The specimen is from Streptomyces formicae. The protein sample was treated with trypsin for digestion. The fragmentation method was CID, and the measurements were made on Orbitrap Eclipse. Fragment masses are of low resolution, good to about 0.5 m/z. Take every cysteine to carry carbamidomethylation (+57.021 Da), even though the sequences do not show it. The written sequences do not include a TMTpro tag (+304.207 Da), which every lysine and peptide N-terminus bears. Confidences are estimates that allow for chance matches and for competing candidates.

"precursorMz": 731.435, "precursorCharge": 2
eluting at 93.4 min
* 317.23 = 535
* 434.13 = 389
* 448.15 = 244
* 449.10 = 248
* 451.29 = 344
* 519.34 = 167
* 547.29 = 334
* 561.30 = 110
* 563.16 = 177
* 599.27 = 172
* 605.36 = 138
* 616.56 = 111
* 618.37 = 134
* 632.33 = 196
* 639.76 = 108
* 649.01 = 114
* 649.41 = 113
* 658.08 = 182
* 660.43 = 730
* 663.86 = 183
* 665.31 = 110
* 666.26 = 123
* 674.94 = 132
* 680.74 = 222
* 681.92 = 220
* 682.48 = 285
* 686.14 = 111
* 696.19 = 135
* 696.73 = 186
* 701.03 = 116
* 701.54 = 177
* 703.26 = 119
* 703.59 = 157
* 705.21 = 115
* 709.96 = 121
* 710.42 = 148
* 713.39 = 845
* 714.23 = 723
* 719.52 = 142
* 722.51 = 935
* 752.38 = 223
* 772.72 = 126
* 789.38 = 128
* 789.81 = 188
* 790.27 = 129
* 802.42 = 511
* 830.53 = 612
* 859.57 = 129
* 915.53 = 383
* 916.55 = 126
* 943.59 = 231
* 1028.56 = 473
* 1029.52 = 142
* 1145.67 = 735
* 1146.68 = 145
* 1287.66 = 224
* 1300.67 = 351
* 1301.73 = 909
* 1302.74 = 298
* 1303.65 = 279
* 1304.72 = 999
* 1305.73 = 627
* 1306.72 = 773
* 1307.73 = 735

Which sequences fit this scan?
ELLAVISDAAR
Confidence: 99%
Alternative assignments: n/a

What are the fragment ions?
[(317.23, "y3"), (434.13, "b1"), (519.34, "a2 or y5"), (547.29, "b2"), (632.33, "y6"), (660.43, "b3"), (713.39, "b4-H2O"), (722.51, "p-H2O^2"), (802.42, "y8"), (830.53, "b5"), (915.53, "y9"), (916.55, "y9 isotope"), (943.59, "b6"), (1028.56, "y10"), (1029.52, "y10 isotope"), (1145.67, "b8"), (1146.68, "b8 isotope"), (1287.66, "b10")]